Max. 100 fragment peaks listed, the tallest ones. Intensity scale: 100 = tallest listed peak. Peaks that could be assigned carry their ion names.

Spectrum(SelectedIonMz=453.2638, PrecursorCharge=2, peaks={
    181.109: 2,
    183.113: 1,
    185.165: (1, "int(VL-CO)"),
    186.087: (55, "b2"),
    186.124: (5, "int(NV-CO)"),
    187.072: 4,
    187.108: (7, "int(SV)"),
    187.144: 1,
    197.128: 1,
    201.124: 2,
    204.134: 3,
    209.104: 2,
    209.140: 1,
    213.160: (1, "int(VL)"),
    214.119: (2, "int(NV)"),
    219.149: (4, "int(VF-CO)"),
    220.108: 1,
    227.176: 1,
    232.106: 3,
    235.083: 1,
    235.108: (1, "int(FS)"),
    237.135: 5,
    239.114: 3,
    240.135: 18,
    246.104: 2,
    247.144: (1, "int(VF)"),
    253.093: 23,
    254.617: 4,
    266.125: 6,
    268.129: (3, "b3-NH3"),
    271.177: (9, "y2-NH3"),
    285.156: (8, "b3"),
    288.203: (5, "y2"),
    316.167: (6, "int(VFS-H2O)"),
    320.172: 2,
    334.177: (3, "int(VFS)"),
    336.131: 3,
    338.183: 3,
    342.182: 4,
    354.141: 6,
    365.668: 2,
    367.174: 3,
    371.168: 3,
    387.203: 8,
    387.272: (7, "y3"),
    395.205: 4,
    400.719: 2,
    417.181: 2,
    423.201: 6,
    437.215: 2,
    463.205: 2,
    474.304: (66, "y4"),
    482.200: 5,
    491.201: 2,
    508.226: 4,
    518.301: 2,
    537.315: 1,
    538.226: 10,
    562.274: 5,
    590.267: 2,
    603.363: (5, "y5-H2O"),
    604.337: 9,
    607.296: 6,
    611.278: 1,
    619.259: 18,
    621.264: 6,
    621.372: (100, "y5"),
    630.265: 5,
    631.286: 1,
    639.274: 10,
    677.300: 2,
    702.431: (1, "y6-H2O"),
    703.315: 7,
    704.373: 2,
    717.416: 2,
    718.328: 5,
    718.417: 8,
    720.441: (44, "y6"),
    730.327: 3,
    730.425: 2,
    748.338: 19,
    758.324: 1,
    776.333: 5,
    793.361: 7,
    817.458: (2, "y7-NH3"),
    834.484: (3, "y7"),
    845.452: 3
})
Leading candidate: ANVFSVLR - 99%
Molecular formula: C41H68N12O11
Calculated monoisotopic mass: 904.5131 Da
Explained intensity: 54%
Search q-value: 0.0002
Source protein: Myosin-2 (MYO2, P19524)
Protein positions: 850-857
Observed mass: 904.513 Da
Order not shown by the fragments: L7-R8

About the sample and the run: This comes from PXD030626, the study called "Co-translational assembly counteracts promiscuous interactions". The origin of the sample is Saccharomyces cerevisiae. The digest was prepared with trypsin. Data were collected on Orbitrap Fusion Lumos. Fragments with a clear isotope pattern were recalculated as singly charged ions.